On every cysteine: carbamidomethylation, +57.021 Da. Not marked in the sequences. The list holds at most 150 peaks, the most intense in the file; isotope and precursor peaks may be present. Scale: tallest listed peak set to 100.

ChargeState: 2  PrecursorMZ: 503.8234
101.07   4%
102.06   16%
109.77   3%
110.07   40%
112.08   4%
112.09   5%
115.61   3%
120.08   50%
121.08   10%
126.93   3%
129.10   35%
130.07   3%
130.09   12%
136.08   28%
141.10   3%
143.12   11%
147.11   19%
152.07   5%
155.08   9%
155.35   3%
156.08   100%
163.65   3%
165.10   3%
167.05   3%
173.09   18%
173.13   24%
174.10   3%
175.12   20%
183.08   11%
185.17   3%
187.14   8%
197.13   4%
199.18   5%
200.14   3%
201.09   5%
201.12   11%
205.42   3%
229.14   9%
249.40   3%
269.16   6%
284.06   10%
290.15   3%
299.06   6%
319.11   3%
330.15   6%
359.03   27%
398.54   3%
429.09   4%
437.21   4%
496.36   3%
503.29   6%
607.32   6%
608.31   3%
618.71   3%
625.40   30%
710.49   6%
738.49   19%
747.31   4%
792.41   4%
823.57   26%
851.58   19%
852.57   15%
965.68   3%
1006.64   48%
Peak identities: 102.06 [immonium E] | 110.07 [immonium H] | 112.09 [immonium R-17] | 156.08 [y1] | 269.16 [y2] | 496.36 [b4] | 625.40 [b5] | 710.49 [a6] | 738.49 [b6] | 851.58 [b7] | 1006.64 [parent]
Shortlist:
1. RLLIEILH 0.95
Modifications: none; Molecular formula: C47H83N13O11; Monoisotopic mass: 1005.6335 Da; Mass error: -1.2 ppm; Share of listed intensity explained: 38%; Bonds covered: 4 of 7; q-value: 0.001; From protein: Annexin (anxa13l, Q4VBH6); Position in protein: 309-316; Precursor neutral mass: 1005.632 Da; Order taken from the database: R1-I4

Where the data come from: The origin of the sample is Danio rerio. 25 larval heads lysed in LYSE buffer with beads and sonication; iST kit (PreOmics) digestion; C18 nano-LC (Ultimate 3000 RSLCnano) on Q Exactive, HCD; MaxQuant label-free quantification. Sample details: material: larval heads. Digestion enzyme: trypsin. Spectra from Q Exactive. Where isotope peaks gave a fragment's charge, it was converted to its singly charged m/z.